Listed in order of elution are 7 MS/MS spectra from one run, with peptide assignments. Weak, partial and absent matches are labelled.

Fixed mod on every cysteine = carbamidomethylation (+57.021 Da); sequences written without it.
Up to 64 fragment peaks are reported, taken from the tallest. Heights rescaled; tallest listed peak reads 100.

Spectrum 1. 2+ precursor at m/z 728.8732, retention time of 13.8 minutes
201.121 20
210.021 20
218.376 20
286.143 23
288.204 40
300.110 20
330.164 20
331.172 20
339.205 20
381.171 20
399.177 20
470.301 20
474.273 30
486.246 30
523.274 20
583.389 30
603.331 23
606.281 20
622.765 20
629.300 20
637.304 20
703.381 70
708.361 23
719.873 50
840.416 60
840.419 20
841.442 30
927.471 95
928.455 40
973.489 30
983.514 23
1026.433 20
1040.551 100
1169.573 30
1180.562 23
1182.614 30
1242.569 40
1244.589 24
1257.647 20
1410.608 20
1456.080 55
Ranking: {"VTSELSHTQGELR": "high"}
Formula: C60H101N19O23
Calculated mass: 1455.7318 Da
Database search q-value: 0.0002
Observed mass: 1455.732 Da
Ions assigned:
* 201.121 = b2+
* 288.204 = y2+
* 474.273 = y4+
* 703.381 = y6+
* 719.873 = precursor-H2O++
* 840.419 = y7+
* 927.471 = y8+
* 1040.551 = y9+
* 1169.573 = y10+

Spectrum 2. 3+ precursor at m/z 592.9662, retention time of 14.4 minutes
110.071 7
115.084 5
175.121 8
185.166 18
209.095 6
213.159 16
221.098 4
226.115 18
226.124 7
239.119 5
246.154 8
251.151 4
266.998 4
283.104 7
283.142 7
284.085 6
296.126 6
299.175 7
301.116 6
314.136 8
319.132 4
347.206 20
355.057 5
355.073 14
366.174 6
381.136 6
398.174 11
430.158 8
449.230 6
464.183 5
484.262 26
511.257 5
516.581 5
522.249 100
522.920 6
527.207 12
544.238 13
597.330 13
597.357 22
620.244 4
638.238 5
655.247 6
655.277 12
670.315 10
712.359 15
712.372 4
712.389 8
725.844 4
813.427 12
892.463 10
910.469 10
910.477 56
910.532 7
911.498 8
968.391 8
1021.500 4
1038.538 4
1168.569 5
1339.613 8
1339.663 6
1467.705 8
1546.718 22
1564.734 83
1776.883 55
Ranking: {"VLPQGDEQPTDLHTAR": "high"}
Formula: C75H121N23O27
Calculated mass: 1775.8802 Da
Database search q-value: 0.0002
Observed mass: 1775.877 Da
Ions assigned:
* 110.071 = immonium H
* 175.121 = y1+
* 185.166 = a2+
* 213.159 = b2+
* 246.154 = y2+
* 251.151 = internal LH
* 283.142 = internal PQG
* 296.126 = internal PTD-H2O
* 299.175 = y5++
* 301.116 = internal QGD
* 314.136 = internal PTD
* 347.206 = y3+
* 366.174 = internal DLH
* 430.158 = internal QGDE
* 484.262 = y4+
* 511.257 = y9-NH3++
* 522.249 = y14+++
* 527.207 = internal PQGDE
* 597.357 = y5+
* 670.315 = y12++
* 712.372 = y6+
* 725.844 = y13-NH3++
* 813.427 = y7+
* 892.463 = y8-H2O+
* 910.477 = y8+
* 1021.500 = y9-NH3+
* 1038.538 = y9+
* 1339.613 = y12+
* 1467.705 = y13+
* 1546.718 = y14-H2O+
* 1564.734 = y14+
* 1776.883 = precursor+

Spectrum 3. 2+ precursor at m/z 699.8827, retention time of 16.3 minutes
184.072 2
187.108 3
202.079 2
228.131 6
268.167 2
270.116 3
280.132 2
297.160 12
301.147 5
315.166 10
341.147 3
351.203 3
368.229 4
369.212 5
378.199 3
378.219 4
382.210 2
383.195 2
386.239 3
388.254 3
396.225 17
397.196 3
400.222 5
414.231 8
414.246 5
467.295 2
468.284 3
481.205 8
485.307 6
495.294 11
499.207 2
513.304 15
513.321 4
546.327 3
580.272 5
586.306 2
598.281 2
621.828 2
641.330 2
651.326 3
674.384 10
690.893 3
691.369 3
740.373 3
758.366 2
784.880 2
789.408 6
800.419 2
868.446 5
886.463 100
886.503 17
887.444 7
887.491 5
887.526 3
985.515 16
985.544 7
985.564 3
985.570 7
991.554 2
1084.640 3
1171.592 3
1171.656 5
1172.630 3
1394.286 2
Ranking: {"LNSVVPDGAGTVAAK": "high"}
Formula: C60H103N17O21
Calculated mass: 1397.7514 Da
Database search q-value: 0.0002
Observed mass: 1397.751 Da
Ions assigned:
* 187.108 = internal SV
* 228.131 = b2+
* 297.160 = b3-H2O+
* 315.166 = b3+
* 341.147 = internal PDGA
* 386.239 = a4+
* 388.254 = y4+
* 396.225 = b4-H2O+
* 400.222 = internal NSVV
* 414.231 = b4+
* 485.307 = a5+
* 495.294 = b5-H2O+
* 513.304 = b5+
* 546.327 = y6+
* 674.384 = y8+
* 691.369 = precursor-NH3++
* 789.408 = y9+
* 868.446 = y10-H2O+
* 886.463 = y10+
* 985.544 = y11+

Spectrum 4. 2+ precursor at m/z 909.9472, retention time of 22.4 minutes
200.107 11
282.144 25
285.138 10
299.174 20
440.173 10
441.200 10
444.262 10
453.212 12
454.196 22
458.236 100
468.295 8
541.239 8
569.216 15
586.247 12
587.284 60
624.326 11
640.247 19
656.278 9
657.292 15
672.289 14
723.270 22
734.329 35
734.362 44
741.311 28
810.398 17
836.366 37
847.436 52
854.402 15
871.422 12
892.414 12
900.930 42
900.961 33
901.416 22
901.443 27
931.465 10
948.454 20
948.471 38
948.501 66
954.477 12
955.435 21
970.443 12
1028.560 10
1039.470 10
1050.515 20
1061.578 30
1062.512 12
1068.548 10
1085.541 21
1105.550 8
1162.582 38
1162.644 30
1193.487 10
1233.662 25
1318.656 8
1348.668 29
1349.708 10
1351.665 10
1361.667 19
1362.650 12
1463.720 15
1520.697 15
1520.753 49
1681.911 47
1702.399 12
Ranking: {"QAVGDDATITLFEPADR": "high"}
Formula: C78H123N21O29
Calculated mass: 1817.8796 Da
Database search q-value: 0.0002
Observed mass: 1817.880 Da
Ions assigned:
* 200.107 = b2+
* 282.144 = b3-NH3+
* 299.174 = b3+
* 453.212 = b5-H2O+
* 454.196 = b5-NH3+
* 458.236 = y4+
* 569.216 = b6-NH3+
* 586.247 = b6+
* 587.284 = y5+
* 640.247 = b7-NH3+
* 657.292 = b7+
* 734.362 = y6+
* 741.311 = b8-NH3+
* 810.398 = y15++
* 847.436 = y7+
* 854.402 = b9-NH3+
* 871.422 = b9+
* 900.930 = precursor-H2O++
* 901.443 = precursor-NH3++
* 931.465 = y8-NH3+
* 948.471 = y8+
* 954.477 = b10-H2O+
* 955.435 = b10-NH3+
* 1061.578 = y9+
* 1068.548 = b11-NH3+
* 1085.541 = b11+
* 1233.662 = y11+
* 1348.668 = y12+
* 1361.667 = b13+
* 1463.720 = y13+
* 1520.697 = y14+

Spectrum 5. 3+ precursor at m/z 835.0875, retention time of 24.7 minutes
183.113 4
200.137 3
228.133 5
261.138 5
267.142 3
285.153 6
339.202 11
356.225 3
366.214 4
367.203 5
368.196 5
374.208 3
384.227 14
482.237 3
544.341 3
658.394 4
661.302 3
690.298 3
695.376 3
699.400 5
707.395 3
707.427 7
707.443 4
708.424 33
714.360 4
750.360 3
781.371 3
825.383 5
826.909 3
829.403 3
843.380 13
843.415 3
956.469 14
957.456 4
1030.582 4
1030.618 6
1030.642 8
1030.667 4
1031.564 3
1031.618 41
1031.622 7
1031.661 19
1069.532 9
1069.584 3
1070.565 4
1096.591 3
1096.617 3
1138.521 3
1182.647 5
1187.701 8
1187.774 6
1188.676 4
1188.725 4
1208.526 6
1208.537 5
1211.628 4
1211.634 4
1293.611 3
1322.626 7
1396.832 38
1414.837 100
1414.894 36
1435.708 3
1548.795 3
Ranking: {"DRDGFVFGEGGALLLIETEEHAK": "low"}
Observed mass: 2502.241 Da
Ions assigned:
* 200.137 = y2-H2O+
* 661.302 = b13++
* 825.383 = y7-H2O+
* 829.403 = precursor-NH3+++
* 843.380 = y7+
* 956.469 = y8+
* 1069.532 = y9+
* 1182.647 = y10+
* 1208.537 = b12+

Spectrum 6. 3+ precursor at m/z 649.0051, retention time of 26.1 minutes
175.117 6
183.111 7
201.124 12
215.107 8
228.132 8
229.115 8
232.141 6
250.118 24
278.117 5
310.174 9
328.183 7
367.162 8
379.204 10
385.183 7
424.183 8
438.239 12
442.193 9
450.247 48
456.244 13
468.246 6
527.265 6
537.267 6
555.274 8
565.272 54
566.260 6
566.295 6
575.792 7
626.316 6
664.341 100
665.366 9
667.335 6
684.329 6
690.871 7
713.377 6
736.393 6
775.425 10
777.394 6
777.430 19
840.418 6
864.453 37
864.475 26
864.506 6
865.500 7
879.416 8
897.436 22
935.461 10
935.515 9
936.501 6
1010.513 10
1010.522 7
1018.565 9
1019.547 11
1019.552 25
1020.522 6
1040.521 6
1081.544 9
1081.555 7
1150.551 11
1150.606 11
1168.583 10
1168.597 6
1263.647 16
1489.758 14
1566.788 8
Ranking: {"EVVQPGTEGLASLVDAFGR": "high"}
Formula: C85H137N23O29
Calculated mass: 1943.9953 Da
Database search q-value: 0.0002
Observed mass: 1943.993 Da
Ions assigned:
* 175.117 = y1+
* 201.124 = a2+
* 228.132 = internal VQ
* 229.115 = b2+
* 232.141 = y2+
* 310.174 = b3-H2O+
* 328.183 = b3+
* 379.204 = y3+
* 438.239 = b4-H2O+
* 442.193 = internal PGTEG
* 450.247 = y4+
* 456.244 = b4+
* 468.246 = y9++
* 555.274 = internal PGTEGL
* 565.272 = y5+
* 664.341 = y6+
* 736.393 = y15-H2O++
* 777.430 = y7+
* 840.418 = b8+
* 864.453 = y8+
* 879.416 = b9-H2O+
* 897.436 = b9+
* 1010.513 = b10+
* 1081.555 = b11+
* 1150.551 = b12-H2O+
* 1168.583 = b12+
* 1263.647 = b13-H2O+
* 1489.758 = y15+
* 1566.788 = b16+

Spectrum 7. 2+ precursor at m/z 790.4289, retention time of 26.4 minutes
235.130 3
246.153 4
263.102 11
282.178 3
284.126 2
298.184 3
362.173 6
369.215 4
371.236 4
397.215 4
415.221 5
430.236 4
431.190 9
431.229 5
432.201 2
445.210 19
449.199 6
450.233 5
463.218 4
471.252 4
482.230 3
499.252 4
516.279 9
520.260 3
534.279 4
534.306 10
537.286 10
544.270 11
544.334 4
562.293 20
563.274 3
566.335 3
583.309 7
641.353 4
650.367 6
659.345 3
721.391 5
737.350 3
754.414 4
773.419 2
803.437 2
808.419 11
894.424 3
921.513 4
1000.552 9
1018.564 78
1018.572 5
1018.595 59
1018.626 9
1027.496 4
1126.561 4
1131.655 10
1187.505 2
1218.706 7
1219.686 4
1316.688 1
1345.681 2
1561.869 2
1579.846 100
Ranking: {"FDVSLPLSAISGFAR": "high"}
Formula: C73H114N18O21
Calculated mass: 1578.8406 Da
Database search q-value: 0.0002
Observed mass: 1578.843 Da
Ions assigned:
* 246.153 = y2+
* 263.102 = b2+
* 362.173 = b3+
* 369.215 = internal PLSA
* 415.221 = internal DVSL
* 431.190 = b4-H2O+
* 449.199 = b4+
* 520.260 = y5-NH3+
* 537.286 = y5+
* 544.270 = b5-H2O+
* 562.293 = b5+
* 566.335 = y11++
* 650.367 = y6+
* 659.345 = b6+
* 721.391 = y7+
* 754.414 = b7-H2O+
* 808.419 = y8+
* 921.513 = y9+
* 1000.552 = y10-H2O+
* 1018.572 = y10+
* 1131.655 = y11+
* 1218.706 = y12+
* 1316.688 = b13-H2O+
* 1579.846 = precursor+

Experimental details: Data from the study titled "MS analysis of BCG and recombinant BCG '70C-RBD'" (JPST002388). Proteins were subjected to digestion with trypsin. Acquired on TripleTOF 5600.